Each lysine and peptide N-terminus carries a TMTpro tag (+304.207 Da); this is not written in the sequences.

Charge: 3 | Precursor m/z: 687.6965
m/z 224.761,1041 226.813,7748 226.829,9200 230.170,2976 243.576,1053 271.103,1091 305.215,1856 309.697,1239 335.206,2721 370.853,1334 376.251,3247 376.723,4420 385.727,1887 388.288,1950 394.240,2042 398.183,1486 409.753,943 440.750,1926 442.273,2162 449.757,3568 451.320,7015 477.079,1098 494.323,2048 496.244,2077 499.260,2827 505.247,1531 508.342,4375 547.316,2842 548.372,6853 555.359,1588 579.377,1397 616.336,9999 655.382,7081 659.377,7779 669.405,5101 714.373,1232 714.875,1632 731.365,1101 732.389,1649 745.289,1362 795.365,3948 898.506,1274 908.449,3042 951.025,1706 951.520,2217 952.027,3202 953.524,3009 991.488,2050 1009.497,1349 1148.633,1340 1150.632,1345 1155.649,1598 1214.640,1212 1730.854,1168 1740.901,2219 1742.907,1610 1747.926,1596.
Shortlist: {"NM(ox)GGDITVTSEQGK": "90%"}
Mods: oxidation on M2
Formula: C73[13C]14H147N19[15N]4O31S
Calculated monoisotopic mass: 2060.0705 Da
Explained intensity: 24%
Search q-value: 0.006
Order taken from the database: N1-D5, T9-Q12
Annotation:
451.320,y1
508.342,y2
953.524,y6
795.365,b5
908.449,b6
1009.497,b7
616.336,b4-CH4SO
731.365,b5-CH4SO
991.488,b7-H2O
305.215,tag ion

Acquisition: Digestion of the proteins employed trypsin. Instrument: Orbitrap Fusion Lumos.